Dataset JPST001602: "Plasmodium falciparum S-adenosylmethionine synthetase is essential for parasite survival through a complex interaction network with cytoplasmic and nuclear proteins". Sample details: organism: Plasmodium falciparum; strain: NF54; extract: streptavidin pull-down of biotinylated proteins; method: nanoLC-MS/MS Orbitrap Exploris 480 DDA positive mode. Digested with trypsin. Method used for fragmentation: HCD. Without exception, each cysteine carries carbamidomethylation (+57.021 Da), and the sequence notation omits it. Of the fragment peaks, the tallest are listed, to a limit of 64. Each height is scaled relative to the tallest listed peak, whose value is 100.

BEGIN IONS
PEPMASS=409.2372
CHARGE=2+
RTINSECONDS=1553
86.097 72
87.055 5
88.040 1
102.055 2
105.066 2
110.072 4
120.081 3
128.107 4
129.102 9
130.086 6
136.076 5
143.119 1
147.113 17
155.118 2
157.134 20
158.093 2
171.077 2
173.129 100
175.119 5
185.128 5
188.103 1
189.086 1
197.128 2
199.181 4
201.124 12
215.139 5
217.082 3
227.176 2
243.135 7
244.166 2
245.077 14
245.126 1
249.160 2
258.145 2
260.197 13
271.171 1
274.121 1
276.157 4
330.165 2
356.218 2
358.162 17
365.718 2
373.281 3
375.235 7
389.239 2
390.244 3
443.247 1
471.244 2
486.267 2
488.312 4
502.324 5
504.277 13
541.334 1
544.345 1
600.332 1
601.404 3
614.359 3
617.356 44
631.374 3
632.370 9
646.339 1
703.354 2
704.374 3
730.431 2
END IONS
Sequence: SIDELIK
Confidence: secure, 98%
Chemical formula: C36H64N8O13
Calculated monoisotopic mass: 816.4593 Da
Mass error: +0.7 ppm
Bonds covered: 6 of 6
Neutral mass: 816.460 Da
Residues the ladder does not order: none
Annotated peaks:
mz,ion
86.097,immonium L/I
88.040,immonium D
102.055,immonium E
129.102,y1-H2O
130.086,y1-NH3
147.113,y1
173.129,a2
199.181,LI-CO internal
201.124,b2
215.139,EL-CO internal
217.082,DE-CO internal
227.176,LI internal
243.135,EL internal
245.077,DE internal
260.197,y2
356.218,ELI internal
358.162,IDE internal
365.718,y6^2
373.281,y3
471.244,IDEL internal
502.324,y4
617.356,y5
730.431,y6